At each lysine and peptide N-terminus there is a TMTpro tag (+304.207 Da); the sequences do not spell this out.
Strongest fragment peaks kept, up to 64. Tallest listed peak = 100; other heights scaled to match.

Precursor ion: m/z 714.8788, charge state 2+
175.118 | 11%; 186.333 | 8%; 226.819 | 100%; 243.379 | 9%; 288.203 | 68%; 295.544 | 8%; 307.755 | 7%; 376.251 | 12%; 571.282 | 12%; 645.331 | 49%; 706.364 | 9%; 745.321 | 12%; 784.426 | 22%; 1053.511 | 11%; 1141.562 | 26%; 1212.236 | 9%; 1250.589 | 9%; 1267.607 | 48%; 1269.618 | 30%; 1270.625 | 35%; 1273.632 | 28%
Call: AGHVDQNDIR, high
Precursor mass error: -0.8 ppm | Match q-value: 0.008 | Neutral mass: 1427.743 Da
What each peak is:
m/z 175.118: y1
m/z 288.203: y2
m/z 376.251: b1
m/z 571.282: b8²⁺
m/z 645.331: y5
m/z 706.364: prec-NH3²⁺
m/z 784.426: b5
m/z 1053.511: y9
m/z 1141.562: b8

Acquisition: The digest was prepared with trypsin. Analysis was carried out on Orbitrap Fusion Lumos.